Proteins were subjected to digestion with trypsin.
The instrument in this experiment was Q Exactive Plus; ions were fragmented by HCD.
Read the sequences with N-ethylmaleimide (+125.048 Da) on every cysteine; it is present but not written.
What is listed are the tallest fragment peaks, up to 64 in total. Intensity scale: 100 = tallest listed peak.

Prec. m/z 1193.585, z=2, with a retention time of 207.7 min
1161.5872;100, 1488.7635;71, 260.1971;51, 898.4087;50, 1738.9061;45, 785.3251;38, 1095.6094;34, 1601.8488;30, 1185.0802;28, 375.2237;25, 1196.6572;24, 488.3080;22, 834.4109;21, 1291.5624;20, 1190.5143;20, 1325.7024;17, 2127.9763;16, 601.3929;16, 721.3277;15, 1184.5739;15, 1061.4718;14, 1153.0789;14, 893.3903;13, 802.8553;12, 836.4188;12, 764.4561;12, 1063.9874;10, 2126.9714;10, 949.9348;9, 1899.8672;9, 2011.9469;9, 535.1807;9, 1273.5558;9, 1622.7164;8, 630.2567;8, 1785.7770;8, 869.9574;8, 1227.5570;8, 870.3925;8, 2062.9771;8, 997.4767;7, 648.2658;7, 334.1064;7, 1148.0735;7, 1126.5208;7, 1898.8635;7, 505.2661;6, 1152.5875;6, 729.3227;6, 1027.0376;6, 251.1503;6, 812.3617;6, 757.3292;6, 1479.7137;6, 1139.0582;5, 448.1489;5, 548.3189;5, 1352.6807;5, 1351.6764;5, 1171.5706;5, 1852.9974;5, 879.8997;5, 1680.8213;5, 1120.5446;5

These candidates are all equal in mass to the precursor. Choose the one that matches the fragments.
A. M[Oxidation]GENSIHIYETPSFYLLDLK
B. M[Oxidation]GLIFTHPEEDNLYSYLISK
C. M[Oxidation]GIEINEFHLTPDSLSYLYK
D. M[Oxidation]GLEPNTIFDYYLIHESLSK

Selected: A, M[Oxidation]GENSIHIYETPSFYLLDLK. Matched b and y ions stand at 30 for A, 1 for B, 1 for C and 1 for D.

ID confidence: 99%
Annotation: {"251.15": "int(IH)", "260.20": "y2", "334.11": "b3", "375.22": "y3", "448.15": "b4", "488.31": "y4", "505.27": "int(YLLD)", "535.18": "b5", "601.39": "y5", "630.26": "b6-H2O", "648.27": "b6", "721.33": "b7-CH4SO", "729.32": "b13-H2O++", "757.33": "a7", "764.46": "y6", "785.33": "b7", "802.86": "b14-H2O++", "834.41": "b8-CH4SO", "869.96": "y14++", "893.39": "b15++", "898.41": "b8", "949.93": "b16++", "997.48": "b17-H2O++", "1027.04": "y17++", "1061.47": "b9", "1063.99": "b18++", "1095.61": "y9", "1126.52": "b10-CH4SO", "1161.59": "prec-CH4SO++", "1184.57": "prec-H2O++", "1185.08": "prec-NH3++", "1190.51": "b10", "1196.66": "y10", "1227.56": "b11-CH4SO", "1273.56": "b11-H2O", "1291.56": "b11", "1325.70": "y11", "1488.76": "y12", "1601.85": "y13", "1622.72": "b14", "1738.91": "y14", "1785.78": "b15", "1898.86": "b16", "1899.87": "b16 isotope", "2011.95": "b17", "2062.98": "b18-CH4SO", "2126.97": "b18", "2127.98": "b18 isotope"}